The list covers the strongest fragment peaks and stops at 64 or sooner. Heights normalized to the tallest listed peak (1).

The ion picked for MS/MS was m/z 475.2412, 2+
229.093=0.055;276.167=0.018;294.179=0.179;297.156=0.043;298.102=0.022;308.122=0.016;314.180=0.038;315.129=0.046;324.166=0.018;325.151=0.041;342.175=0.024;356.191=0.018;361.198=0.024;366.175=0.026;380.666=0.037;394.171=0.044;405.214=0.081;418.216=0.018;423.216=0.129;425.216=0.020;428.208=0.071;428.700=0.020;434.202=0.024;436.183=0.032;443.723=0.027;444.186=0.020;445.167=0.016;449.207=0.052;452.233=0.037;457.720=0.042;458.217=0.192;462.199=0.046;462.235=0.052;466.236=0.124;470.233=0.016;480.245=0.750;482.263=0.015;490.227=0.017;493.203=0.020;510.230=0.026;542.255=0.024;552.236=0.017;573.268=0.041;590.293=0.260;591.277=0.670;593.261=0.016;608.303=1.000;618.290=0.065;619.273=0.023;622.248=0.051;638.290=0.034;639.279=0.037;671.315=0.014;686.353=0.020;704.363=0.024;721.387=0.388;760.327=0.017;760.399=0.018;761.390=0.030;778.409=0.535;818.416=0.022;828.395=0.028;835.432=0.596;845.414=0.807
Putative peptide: NGGIQGEFK
Match probability: 0.99
PTMs: none
Formula: C41H64N12O14
Mass error: +1.4 ppm
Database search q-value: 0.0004
Source protein: Pst1 protein (DAPK24_026430, A0AAV5R3F3)
Position in protein: 353-361
Order not shown by the fragments: G6-E7, F8-K9
Marked peaks: y(2) (294.179); y(4) (480.245); y(5) (608.303); y(6) (721.387); y(6)^2 (361.198); y(7) (778.409); y(8) (835.432); y(8)^2 (418.216); b(3) (229.093); b(4) (342.175); b(5) (470.233); y(3)-H2O (405.214); y(4)-H2O (462.235); y(5)-H2O (590.293); y(5)-NH3 (591.277); y(6)-NH3 (704.363); y(7)-H2O (760.399); y(7)-NH3 (761.390); b(4)-H2O (324.166); b(4)-NH3 (325.151); b(6)-NH3 (510.230); b(7)-H2O (638.290); b(7)-NH3 (639.279); a(4) (314.180); prec-H2O^2 (466.236); int. QGE (315.129); int. GGIQ (356.191); int. QGEF (462.199)

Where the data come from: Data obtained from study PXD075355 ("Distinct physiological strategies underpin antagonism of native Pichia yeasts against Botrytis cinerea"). Organisms in this study: Pichia kudriavzevii and Pichia kluyveri. Recorded for this sample: material: cells from culture; treatment: mono-culture. The proteins had been digested by trypsin. Run on timsTOF Pro.